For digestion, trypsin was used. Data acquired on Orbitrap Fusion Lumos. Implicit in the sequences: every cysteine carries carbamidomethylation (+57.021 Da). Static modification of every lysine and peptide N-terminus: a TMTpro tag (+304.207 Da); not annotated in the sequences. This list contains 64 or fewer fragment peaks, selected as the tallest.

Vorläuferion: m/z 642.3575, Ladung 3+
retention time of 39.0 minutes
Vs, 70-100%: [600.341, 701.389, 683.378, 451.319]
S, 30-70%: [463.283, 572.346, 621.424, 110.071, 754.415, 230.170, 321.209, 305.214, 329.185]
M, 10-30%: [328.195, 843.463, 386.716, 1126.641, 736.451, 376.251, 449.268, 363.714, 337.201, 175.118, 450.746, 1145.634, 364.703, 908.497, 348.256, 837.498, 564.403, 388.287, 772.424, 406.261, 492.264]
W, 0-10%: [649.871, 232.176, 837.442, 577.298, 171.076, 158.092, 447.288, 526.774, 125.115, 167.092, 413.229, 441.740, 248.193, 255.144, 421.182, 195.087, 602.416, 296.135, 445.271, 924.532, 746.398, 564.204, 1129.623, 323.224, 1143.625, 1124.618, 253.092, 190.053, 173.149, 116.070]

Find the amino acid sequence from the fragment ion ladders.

Precursor: m/z 642.3575; charge: 3+; neutral mass: 1924.051 Da.

Reading the y ions from the C-terminus, with water plus a proton (19.018) as the start:
y1 451.319: +432.301 = K(+304.21)
y2 564.403: +113.084 = L/I
y3 621.424: +57.021 = G
y4 736.451: +115.027 = a mass that would fit D
y5 837.498: +101.047 = T
y6 924.532: +87.034 = S
Taking the last y ion from MH+ leaves 1000.53 = a gap, not read here

Here is the b series, read from the N-terminus and starting from a proton (1.007):
b1 406.261: +405.254 = T with the terminal +304.21
b2 463.283: +57.022 = G
b3 600.341: +137.058 = H
b4 701.389: +101.048 = T
b5 772.424: +71.035 = A
b6 843.463: +71.039 = A

Across the two ladders, b 843.463 to the complement of y 924.532: 158.07 = a gap that could be A + S, or G + T

What the steps support is TGHTAA(158.07 Da)ST(115.027 Da)GLK; they leave the rest open. Leu and Ile weigh the same, so both are written L.

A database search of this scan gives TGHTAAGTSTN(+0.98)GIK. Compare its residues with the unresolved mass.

158.07 = GT (calculated 158.069)
115.027 = N(+0.98) (calculated 115.027)
Total: 1924.051 Da calculated, 1924.051 Da from the precursor.

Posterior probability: 99%
Marked peaks: 110.071 (Imm-H), 167.092 (internal GH-CO), 195.087 (internal GH), 296.135 (internal GHT), 305.214 (tag ion), 386.716 (b5++), 406.261 (b1), 413.229 (b6-H2O++), 441.740 (b7-H2O++), 445.271 (b2-H2O), 450.746 (b7++), 451.319 (y1), 463.283 (b2), 492.264 (b8-H2O++), 564.403 (y2), 572.346 (a3), 600.341 (b3), 621.424 (y3), 683.378 (b4-H2O), 701.389 (b4), 736.451 (y4), 754.415 (b5-H2O), 772.424 (b5), 837.498 (y5), 843.463 (b6), 924.532 (y6)